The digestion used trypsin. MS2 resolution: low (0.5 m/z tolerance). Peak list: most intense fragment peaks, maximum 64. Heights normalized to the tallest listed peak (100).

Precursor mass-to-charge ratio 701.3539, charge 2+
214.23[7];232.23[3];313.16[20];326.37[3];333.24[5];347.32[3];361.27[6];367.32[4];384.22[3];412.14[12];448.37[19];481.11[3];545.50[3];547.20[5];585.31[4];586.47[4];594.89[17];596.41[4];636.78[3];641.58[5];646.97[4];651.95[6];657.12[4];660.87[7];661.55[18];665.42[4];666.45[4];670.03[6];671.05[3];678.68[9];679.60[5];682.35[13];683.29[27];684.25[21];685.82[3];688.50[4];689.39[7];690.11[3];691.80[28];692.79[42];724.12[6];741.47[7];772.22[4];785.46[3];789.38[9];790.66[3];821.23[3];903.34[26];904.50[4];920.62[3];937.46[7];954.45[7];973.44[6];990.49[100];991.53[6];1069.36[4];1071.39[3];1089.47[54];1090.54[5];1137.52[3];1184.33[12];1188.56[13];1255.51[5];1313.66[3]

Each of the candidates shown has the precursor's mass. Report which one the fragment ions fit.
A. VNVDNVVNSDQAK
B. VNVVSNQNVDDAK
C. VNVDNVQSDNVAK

It is B, VNVVSNQNVDDAK.

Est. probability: 0.99
What each peak is:
333.24	y3
448.37	y4
547.20	y5
661.55	y6
789.38	y7
903.34	y8
990.49	y9
1089.47	y10
1188.56	y11
594.89	y11^2+
651.95	y12^2+
214.23	b2
313.16	b3
412.14	b4
741.47	b7
954.45	b9
1069.36	b10
1184.33	b11
1255.51	b12
973.44	y9-NH3
1071.39	y10-H2O
481.11	b5-H2O
596.41	b6-NH3
937.46	b9-NH3
384.22	a4
585.31	a6
692.79	parent-H2O^2+
904.50	y8 isotope
991.53	y9 isotope
1090.54	y10 isotope